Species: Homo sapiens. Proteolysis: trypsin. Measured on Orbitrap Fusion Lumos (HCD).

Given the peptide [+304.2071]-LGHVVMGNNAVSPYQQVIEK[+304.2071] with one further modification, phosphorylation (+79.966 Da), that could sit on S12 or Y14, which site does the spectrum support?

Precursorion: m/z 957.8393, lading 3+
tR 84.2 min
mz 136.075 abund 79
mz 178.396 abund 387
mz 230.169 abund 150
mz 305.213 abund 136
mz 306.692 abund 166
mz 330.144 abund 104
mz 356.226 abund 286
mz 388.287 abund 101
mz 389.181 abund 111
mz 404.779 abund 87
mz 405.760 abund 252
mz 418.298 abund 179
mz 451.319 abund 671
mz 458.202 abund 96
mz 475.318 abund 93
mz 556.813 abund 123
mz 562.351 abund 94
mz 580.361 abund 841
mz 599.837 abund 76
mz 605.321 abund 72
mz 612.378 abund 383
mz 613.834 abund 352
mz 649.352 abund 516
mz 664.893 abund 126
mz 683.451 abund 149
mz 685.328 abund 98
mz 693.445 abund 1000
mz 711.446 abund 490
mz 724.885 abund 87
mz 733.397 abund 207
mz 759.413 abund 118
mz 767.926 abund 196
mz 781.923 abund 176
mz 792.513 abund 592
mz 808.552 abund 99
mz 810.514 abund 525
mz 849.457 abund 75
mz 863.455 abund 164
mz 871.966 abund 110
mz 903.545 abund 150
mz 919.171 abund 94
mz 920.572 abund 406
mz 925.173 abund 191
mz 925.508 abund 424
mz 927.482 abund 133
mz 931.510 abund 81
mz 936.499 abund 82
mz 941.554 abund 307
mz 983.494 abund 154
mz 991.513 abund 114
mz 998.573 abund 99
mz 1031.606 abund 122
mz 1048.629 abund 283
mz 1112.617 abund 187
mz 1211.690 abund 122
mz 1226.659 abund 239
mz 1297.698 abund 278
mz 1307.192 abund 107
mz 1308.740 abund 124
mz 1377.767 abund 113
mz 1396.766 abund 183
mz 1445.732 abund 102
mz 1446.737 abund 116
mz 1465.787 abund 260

The modification is on S12: [+304.2071]-LGHVVMGNNAVS[+79.9663]PYQQVIEK[+304.2071]. What is seen for y7 at 1211.690 and y8 at 1308.740 fits S12 and does not fit Y14.

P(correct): 99%
Assigned peaks:
ion	m/z
y1	451.319
y2	580.361
y3	693.445
y4	792.513
y5	920.572
y6	1048.629
y7	1211.690
y8	1308.740
b1	418.298
b2	475.318
b3	612.378
b3^2	306.692
b4	711.446
b4^2	356.226
b5	810.514
b5^2	405.760
b6	941.554
b7	998.573
b8	1112.617
b8^2	556.813
b9	1226.659
b9^2	613.834
b10	1297.698
b10^2	649.352
b11	1396.766
y2-H2O	562.351
y5-NH3	903.545
y6-NH3	1031.606
y9-H3PO4	1377.767
b9-NH3^2	605.321
b12-H3PO4	1465.787
b12-H3PO4^2	733.397
b13-H3PO4^2	781.923
b14-H3PO4^2	863.455
b15-H3PO4^2	927.482
b16-H3PO4^2	991.513
a4	683.451
parent-H3PO4^3	925.173
internal PYQ	389.181
imm Y	136.075
tag ion	305.213
parent-H3PO4^3 iso1	925.508